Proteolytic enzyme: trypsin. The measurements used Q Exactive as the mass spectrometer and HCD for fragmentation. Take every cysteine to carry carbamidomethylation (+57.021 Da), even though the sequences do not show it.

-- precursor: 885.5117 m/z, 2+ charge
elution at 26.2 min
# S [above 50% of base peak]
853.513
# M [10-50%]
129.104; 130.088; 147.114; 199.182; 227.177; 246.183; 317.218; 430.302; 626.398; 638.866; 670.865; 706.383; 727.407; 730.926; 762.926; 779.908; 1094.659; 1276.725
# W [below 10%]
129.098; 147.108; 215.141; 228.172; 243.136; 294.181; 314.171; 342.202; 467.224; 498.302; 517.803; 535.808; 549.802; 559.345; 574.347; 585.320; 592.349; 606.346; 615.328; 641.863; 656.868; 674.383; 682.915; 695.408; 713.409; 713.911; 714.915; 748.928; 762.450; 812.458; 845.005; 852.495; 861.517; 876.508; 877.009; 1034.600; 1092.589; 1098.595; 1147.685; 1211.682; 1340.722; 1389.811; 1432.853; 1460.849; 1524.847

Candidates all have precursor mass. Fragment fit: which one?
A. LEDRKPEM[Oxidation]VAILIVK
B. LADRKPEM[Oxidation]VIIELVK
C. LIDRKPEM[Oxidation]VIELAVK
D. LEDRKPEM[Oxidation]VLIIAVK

Candidate C, LIDRKPEM[Oxidation]VIELAVK.

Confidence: 0.99
Matched peaks: {"853.513": "parent-CH4SO 2+", "147.114": "y1", "246.183": "y2", "199.182": "a2", "129.104": "y1-H2O", "317.218": "y3", "430.302": "y4", "762.926": "b13 2+", "670.865": "b11 2+", "130.088": "y1-NH3", "727.407": "b12 2+", "1276.725": "b11-CH4SO", "626.398": "b5", "227.177": "b2", "243.136": "int. IE", "559.345": "y5", "1460.849": "b13-CH4SO", "498.302": "b4", "1340.722": "b11", "549.802": "b9 2+", "852.495": "b7", "1524.847": "b13", "714.915": "y12 2+", "877.009": "parent-H2O 2+ iso1", "342.202": "b3", "606.346": "b10 2+", "812.458": "b14 2+", "682.915": "y12-CH4SO 2+", "1389.811": "b12-CH4SO", "215.141": "int. IE-CO", "1098.595": "b9", "1211.682": "b10", "876.508": "parent-H2O 2+", "1147.685": "b10-CH4SO", "314.171": "int. ELA", "1034.600": "b9-CH4SO", "228.172": "y2-H2O"}